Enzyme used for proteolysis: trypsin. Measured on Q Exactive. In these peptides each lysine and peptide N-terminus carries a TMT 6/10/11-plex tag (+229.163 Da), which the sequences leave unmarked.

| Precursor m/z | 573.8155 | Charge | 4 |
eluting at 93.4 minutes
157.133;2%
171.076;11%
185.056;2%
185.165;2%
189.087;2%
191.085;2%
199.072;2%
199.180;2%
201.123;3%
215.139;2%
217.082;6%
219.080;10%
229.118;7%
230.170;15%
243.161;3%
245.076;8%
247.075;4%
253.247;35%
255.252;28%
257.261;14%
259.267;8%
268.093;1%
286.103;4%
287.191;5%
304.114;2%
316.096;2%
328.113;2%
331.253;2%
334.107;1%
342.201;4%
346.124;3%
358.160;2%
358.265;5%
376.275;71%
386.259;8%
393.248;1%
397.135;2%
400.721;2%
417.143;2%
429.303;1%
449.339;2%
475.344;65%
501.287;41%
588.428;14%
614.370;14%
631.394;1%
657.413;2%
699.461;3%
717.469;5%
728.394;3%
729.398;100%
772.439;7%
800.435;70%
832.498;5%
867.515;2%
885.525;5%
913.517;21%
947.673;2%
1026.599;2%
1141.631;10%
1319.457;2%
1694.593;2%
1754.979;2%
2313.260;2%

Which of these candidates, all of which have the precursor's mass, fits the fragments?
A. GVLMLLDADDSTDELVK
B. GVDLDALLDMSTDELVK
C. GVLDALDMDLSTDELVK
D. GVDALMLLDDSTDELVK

Answer: B

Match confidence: confident
Peak identities:
mz,ion
729.398,b5
376.275,y1
800.435,b6
475.344,y2
501.287,b3
913.517,b7
230.170,intact tag
588.428,y3
614.370,b4
171.076,internal-ST-H2O
219.080,internal-MS
1141.631,b9
245.076,internal-DE
386.259,b2
772.439,a6
229.118,internal-DL
217.082,internal-TD
287.191,b1
717.469,y4
358.265,a2
832.498,y5
885.525,a7
342.201,internal-LLD
286.103,internal-STD-H2O
247.075,internal-DM
699.461,y4-H2O
201.123,internal-DL-CO
346.124,internal-TDE
316.096,internal-DMS-H2O
358.160,internal-DEL
189.087,internal-ST
304.114,internal-STD
199.072,internal-TD-H2O
191.085,internal-MS-CO
328.113,internal-TDE-H2O
1026.599,b8
334.107,internal-DMS